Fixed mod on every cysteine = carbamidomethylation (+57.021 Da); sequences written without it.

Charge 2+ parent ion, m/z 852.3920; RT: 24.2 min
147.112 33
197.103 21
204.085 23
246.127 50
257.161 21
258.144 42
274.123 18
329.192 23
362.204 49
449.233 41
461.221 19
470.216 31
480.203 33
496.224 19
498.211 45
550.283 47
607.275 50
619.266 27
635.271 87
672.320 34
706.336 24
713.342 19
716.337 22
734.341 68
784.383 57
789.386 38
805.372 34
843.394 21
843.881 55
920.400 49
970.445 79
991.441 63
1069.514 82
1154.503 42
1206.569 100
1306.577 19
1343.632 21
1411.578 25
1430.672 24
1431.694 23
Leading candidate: CLSHHVADAYTSSQK
Conf.: 0.99
Runners-up: none
Modified residues: only the fixed ones | Calculated monoisotopic mass: 1702.7733 Da | Mass error: -2.3 ppm | Backbone bonds with an ion: 12 of 14 | Species: Homo sapiens | Precursor neutral mass: 1702.769 Da
Matched peaks: 147.112 = y1 | 246.127 = a2 | 257.161 = y2-H2O | 258.144 = y2-NH3 | 274.123 = b2 | 362.204 = y3 | 449.233 = y4 | 461.221 = internal SHHV | 470.216 = a4 | 480.203 = b4-H2O | 496.224 = b9^2 | 498.211 = b4 | 550.283 = y5 | 607.275 = a5 | 619.266 = b11-H2O^2 | 635.271 = b5 | 672.320 = y12^2 | 713.342 = y6 | 716.337 = b6-H2O | 734.341 = b6 | 784.383 = y7 | 805.372 = b7 | 843.394 = prec-H2O^2 | 843.881 = prec-NH3^2 | 920.400 = b8 | 970.445 = y9 | 991.441 = b9 | 1069.514 = y10 | 1154.503 = b10 | 1206.569 = y11 | 1343.632 = y12 | 1430.672 = y13

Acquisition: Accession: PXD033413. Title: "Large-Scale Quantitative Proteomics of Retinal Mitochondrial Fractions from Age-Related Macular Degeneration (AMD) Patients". The sample was obtained from Homo sapiens. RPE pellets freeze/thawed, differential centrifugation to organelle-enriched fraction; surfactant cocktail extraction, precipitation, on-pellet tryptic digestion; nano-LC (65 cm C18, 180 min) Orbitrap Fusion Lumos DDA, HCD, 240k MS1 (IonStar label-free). The sample: material: retinal pigment epithelium, organelle-enriched fraction; clinical group: no AMD (Minnesota Grading System stage 1). The proteins underwent trypsin digestion. Acquired on Orbitrap Fusion Lumos.